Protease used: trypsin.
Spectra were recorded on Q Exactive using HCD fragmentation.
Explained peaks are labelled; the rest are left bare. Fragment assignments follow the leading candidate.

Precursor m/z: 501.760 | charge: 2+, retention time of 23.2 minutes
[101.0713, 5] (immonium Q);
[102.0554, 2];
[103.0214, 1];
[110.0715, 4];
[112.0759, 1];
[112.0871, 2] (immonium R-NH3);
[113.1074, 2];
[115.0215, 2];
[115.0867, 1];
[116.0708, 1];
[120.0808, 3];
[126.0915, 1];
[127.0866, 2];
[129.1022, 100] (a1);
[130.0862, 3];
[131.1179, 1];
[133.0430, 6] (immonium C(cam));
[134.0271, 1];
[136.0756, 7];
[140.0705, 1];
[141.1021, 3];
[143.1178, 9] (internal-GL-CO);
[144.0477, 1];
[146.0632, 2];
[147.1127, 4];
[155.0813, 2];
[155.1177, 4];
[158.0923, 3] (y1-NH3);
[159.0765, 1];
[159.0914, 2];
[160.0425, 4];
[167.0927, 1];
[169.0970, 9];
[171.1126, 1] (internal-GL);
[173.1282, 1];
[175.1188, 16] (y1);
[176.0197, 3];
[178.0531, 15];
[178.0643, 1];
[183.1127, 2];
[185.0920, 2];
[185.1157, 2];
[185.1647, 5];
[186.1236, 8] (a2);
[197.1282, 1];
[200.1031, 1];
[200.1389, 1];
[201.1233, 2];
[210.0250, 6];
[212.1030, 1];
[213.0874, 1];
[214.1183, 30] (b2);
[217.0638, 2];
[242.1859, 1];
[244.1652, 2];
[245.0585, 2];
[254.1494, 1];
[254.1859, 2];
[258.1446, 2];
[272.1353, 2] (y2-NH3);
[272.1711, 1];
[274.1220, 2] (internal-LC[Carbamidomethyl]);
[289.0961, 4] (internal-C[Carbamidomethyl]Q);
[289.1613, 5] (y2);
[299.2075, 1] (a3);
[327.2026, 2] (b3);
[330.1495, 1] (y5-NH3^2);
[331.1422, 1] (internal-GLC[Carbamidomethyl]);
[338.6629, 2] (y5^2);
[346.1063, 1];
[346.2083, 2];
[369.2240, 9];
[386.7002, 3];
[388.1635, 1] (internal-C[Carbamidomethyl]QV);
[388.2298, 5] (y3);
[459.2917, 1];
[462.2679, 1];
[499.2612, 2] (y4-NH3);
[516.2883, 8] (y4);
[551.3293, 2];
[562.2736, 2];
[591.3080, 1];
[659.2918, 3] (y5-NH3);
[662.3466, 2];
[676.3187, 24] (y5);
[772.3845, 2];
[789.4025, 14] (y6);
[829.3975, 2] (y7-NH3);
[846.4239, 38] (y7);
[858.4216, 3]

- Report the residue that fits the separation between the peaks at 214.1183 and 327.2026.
  A gap of 113.0843 fits leucine or isoleucine (L/I), residue mass 113.0841.

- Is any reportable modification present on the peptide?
  Yes, record carbamidomethylation on the N-terminus and carbamidomethylation on C4.

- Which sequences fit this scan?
  [Carbamidomethyl]-VGLC[Carbamidomethyl]QVNR
Certainty: 0.85
Other possibilities: anything else (confidence 0.15)

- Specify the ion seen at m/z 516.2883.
  The identity of the m/z 516.2883 peak is y4: the last 4 residues (QVNR), charge 1+.